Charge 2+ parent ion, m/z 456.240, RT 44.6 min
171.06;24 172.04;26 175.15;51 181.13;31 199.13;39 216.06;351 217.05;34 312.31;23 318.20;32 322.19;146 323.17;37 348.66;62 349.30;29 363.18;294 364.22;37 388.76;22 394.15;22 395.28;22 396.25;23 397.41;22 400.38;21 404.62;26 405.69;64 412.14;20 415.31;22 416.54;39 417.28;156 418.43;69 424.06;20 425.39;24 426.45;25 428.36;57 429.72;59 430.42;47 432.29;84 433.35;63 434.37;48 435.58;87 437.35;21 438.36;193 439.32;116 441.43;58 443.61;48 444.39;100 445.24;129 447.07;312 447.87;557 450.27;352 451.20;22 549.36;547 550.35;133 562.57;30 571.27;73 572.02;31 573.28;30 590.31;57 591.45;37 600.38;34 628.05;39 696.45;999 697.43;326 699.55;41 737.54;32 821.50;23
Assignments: y1 = 175.15, y2 = 322.19, y3 = 450.27, y4 = 549.36, y5 = 696.45, b2 = 216.06, b3 = 363.18, b5 = 590.31, y3-18 = 432.29, b2-17 = 199.13, b4-17 = 445.24, b5-17 = 573.28, prec-18^2 = 447.07, b3+i = 364.22, y3+i = 451.20, y4+i = 550.35, y5+i = 697.43
Candidate sequences:
- TNFVQFR | 0.99
Mods: none | Formula: C42H62N12O11 | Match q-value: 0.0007 | Residues whose order the peaks leave open: T1-N2

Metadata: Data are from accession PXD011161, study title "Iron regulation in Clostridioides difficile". The sample originates from Clostridioides difficile 050-P50-2011. Sample details: material: cells (cytoplasmic proteome); genotype: wild type; treatment: high iron; dose: 15 µM iron; time: exponential growth phase; medium: Clostridium difficile minimal medium (CDMM). Digestion protease: trypsin. The fragmentation method was CID, and the measurements were made on LTQ Orbitrap Elite. MS2 resolution: low (0.5 m/z tolerance).